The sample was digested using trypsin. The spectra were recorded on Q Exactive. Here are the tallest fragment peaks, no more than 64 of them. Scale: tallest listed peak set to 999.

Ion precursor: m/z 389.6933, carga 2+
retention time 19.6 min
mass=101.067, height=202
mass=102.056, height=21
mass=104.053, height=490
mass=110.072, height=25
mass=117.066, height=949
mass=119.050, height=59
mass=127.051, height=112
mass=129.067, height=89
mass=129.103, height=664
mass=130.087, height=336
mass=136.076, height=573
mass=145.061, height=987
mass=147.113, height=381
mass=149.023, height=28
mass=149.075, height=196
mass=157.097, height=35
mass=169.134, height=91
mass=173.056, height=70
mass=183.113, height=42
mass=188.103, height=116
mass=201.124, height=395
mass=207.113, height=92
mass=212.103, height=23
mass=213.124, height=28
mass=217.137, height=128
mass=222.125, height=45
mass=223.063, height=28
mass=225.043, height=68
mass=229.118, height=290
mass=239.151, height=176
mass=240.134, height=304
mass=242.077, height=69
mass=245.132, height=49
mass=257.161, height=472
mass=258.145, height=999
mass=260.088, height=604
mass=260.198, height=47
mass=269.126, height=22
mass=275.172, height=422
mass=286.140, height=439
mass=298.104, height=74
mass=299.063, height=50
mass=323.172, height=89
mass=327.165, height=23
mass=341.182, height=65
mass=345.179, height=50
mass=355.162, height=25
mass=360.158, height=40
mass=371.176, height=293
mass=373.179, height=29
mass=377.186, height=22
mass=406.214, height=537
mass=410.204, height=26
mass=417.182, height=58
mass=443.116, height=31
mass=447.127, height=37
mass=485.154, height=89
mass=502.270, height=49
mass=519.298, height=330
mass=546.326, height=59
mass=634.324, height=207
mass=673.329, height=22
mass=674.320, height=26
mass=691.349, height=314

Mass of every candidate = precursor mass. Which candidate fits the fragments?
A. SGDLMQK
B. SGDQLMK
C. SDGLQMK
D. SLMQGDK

A: SGDLMQK. Matched b and y ions per candidate: 9 for A, 6 for B, 6 for C and 3 for D.

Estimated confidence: 0.99
Assigned peaks: 104.053 Imm-M, 117.066 a2, 127.051 b2-H2O, 129.103 y1-H2O, 130.087 y1-NH3, 145.061 b2, 147.113 y1, 173.056 internal GD, 201.124 internal DL-CO, 217.137 internal LM-CO, 229.118 internal DL, 242.077 b3-H2O, 245.132 internal LM, 257.161 y2-H2O, 258.145 y2-NH3, 260.088 b3, 275.172 y2, 286.140 internal GDL, 345.179 a4, 355.162 b4-H2O, 360.158 internal DLM, 373.179 b4, 406.214 y3, 417.182 internal GDLM, 502.270 y4-NH3, 519.298 y4, 634.324 y5, 673.329 y6-H2O, 674.320 y6-NH3, 691.349 y6